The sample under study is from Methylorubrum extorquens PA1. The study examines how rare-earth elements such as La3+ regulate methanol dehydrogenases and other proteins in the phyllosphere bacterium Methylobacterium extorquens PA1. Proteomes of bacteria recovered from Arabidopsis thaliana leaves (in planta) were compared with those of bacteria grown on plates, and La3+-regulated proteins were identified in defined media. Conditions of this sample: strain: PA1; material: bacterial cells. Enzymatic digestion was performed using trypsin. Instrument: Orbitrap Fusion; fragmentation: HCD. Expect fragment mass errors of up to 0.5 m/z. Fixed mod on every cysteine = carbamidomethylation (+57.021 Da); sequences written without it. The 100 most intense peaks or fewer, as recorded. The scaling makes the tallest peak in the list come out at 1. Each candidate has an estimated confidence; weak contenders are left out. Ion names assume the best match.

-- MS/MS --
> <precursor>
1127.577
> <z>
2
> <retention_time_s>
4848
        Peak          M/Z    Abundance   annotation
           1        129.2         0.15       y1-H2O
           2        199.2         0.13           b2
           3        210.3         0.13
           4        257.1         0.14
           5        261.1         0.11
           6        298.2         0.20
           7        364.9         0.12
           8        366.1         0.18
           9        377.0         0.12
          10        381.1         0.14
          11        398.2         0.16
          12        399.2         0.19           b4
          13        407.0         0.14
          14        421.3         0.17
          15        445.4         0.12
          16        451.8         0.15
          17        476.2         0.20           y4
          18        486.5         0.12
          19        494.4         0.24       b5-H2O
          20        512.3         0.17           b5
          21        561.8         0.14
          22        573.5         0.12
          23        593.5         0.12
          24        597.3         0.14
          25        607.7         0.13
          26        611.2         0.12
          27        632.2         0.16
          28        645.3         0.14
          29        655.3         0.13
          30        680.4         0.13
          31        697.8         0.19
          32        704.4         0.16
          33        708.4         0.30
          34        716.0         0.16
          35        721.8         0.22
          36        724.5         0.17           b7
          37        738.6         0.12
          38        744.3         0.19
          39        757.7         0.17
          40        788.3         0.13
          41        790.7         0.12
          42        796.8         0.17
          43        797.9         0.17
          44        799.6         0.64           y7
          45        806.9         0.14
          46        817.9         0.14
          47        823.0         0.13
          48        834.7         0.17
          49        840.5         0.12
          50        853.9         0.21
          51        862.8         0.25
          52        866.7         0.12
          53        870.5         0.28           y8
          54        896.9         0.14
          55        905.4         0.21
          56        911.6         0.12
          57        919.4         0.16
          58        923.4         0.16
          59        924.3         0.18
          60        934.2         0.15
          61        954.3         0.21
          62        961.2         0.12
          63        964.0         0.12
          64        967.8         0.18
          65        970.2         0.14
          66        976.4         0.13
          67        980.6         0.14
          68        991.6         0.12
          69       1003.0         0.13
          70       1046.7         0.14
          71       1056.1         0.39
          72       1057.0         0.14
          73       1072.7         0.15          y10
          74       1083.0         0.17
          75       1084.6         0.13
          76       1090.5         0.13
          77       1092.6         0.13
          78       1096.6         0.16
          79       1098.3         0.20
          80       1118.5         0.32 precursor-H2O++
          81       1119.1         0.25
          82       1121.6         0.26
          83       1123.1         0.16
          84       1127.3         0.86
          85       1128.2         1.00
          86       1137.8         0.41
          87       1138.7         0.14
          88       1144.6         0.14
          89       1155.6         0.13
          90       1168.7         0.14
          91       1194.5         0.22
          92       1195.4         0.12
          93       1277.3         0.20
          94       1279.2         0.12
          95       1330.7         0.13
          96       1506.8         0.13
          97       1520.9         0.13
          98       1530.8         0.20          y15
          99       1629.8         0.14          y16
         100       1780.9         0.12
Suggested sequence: TPLSIIVNEASGSDAPPELSEK
Confidence: 0.99
Chemical formula: C97H160N24O37 | Share of listed intensity explained: 16% | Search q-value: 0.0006 | Species: Methylorubrum extorquens | Measured neutral mass: 2253.139 Da